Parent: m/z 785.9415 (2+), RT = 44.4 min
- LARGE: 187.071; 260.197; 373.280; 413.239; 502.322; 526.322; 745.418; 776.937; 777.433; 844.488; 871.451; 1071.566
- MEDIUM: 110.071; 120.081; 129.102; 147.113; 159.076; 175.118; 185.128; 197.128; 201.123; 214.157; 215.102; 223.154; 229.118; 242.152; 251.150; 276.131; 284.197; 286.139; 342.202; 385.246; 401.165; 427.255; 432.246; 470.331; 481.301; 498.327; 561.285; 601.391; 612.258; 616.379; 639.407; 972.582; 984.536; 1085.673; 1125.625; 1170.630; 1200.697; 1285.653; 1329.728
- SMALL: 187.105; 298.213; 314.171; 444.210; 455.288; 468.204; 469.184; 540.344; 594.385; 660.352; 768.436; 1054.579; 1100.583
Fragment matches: y1+ = 175.118, y5+ = 616.379, y6+ = 745.418, y7+ = 844.488, y8+ = 972.582, y9+ = 1085.673, y10+ = 1200.697, y11+ = 1329.728, b2+ = 242.152, b4-H2O+ = 468.204, b4-NH3+ = 469.184, a2+ = 214.157, p-H2O++ = 776.937, p-NH3++ = 777.433, int VEL = 342.202
Candidates:
* QLEDLKVELSQLR (99%)
Mods: none; Precursor error: -2.7 ppm; Share of listed intensity explained: 25%; Cleavages seen: 8 of 12; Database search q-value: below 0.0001; Order not shown by the fragments: Q1-L2, L9-L12
Likely co-fragmented peptide: GEVDVSLPNVEGDLK, 2+, precursor 785.90. Ions: y1+ = 147.113, b2+ = 187.071, y2+ = 260.197, b3+ = 286.139, b4+ = 401.165, y4+ = 432.246, y5+ = 561.285, y6+ = 660.352, y8+ = 871.451, y9+ = 984.536, y10+ = 1071.566, y11+ = 1170.630

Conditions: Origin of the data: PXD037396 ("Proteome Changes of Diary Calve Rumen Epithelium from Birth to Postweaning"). The sample material stems from Bos taurus. Conditions of this sample: strain: Holstein; material: rumen epithelium. Proteins were subjected to digestion with trypsin. Spectra were recorded on Q Exactive HF using HCD fragmentation.